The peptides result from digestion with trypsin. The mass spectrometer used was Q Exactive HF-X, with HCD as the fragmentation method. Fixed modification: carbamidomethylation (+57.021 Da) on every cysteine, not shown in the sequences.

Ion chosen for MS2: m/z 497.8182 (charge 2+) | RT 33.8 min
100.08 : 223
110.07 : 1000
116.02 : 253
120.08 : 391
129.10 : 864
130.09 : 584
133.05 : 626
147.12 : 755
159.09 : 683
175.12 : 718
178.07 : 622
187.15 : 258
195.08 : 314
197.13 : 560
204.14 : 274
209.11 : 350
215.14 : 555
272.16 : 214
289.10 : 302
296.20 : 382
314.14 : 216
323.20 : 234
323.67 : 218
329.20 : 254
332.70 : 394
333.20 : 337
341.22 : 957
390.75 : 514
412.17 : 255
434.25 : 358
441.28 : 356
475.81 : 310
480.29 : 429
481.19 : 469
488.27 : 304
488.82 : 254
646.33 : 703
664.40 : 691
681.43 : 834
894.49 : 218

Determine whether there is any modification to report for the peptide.
The answer is no.

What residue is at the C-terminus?
Arginine, R.

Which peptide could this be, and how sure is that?
ITVPVRPGR
How sure: 99%

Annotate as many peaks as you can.
mz,ion
341.22,y6++
681.43,y6+
175.12,y1+
664.40,y6-NH3+
197.13,b2-H2O+
215.14,b2+
390.75,y7++
332.70,y6-NH3++
296.20,b3-H2O+
441.28,y8++
187.15,a2+
329.20,y3+

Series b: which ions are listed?
b2.

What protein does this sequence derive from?
HPr kinase/phosphorylase (hprK, A0A2X0QPX5, Brochothrix thermosphacta), residues 263 to 271.